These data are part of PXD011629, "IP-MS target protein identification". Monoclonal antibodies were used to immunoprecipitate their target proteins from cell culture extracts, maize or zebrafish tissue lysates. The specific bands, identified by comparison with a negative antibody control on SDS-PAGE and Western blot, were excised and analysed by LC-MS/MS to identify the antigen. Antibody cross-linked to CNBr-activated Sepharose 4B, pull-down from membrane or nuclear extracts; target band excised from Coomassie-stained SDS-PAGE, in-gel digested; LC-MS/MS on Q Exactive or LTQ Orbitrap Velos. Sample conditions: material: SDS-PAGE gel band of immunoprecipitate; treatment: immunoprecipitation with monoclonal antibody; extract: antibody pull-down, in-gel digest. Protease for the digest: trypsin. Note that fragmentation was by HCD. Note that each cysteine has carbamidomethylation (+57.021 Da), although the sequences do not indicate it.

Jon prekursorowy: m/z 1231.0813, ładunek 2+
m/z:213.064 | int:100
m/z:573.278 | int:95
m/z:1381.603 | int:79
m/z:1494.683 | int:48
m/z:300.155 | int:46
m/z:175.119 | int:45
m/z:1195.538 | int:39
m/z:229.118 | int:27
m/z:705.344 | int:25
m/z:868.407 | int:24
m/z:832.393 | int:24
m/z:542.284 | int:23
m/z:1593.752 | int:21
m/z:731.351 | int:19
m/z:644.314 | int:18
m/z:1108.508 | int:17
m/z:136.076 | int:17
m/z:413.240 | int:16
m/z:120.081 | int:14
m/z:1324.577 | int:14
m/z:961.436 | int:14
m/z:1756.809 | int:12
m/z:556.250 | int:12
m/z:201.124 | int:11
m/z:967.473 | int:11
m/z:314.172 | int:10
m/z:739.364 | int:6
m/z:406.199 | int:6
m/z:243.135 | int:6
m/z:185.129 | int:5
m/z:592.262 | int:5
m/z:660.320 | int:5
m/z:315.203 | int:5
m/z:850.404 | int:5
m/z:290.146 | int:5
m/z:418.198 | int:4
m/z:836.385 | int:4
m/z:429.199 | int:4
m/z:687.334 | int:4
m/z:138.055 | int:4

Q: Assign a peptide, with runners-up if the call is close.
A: DLALEYYVLGESFETSAPWDR
Match confidence: secure, 99%

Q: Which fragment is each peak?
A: immonium F = 120.081, immonium Y = 136.076, y1 = 175.119, int LA = 185.129, a2 = 201.124, b2 = 229.118, int LE = 243.135, y2 = 290.146, b3 = 300.155, int ALE = 314.172, int LEY = 406.199, b4 = 413.240, b5 = 542.284, y4-NH3 = 556.250, y4 = 573.278, y5 = 644.314, b6-H2O = 687.334, b6 = 705.344, y6 = 731.351, y7 = 832.393, b7-H2O = 850.404, b7 = 868.407, y8 = 961.436, b8 = 967.473, y9 = 1108.508, y10 = 1195.538, y11 = 1324.577, y12 = 1381.603, y13 = 1494.683, y14 = 1593.752, y15 = 1756.809

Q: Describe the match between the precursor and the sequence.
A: Calculated m/z: 1231.0815; error: -0.2 ppm.